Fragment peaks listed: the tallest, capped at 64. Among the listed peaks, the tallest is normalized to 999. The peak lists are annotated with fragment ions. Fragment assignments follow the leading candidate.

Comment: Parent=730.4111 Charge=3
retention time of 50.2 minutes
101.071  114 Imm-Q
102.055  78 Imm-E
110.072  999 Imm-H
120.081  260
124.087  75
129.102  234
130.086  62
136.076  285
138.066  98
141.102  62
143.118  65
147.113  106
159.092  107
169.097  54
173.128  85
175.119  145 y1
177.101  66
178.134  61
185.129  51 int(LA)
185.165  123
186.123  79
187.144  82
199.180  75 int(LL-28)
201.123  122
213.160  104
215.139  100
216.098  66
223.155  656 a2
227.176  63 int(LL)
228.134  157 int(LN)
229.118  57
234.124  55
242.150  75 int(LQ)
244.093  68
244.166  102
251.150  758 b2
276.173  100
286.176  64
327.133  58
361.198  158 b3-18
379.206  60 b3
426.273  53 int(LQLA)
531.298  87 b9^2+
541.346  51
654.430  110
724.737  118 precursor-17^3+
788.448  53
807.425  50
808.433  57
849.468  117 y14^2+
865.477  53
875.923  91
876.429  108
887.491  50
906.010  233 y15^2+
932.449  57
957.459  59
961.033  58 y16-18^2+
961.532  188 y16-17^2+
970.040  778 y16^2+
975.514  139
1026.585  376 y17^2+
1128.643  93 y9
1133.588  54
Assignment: HLQLAIRNDEELNK[Carbamidomethyl]LLGR
Match probability: 0.15
Next best: HLQLAIRNDEE[Carbamidomethyl]LNKLLGR (0.10); HLQLAIRNDE[Carbamidomethyl]ELNKLLGR (0.10)
Too few site-determining ions to place the modification firmly.

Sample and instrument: The study covers Homo sapiens and Mus musculus. Sample details: strain: 4T1 (breast cancer cell line); material: exosomes from cell culture supernatant; extract: sequential ultracentrifugation, tryptic digest. Digestion protease: trypsin. Fragmentation used: HCD.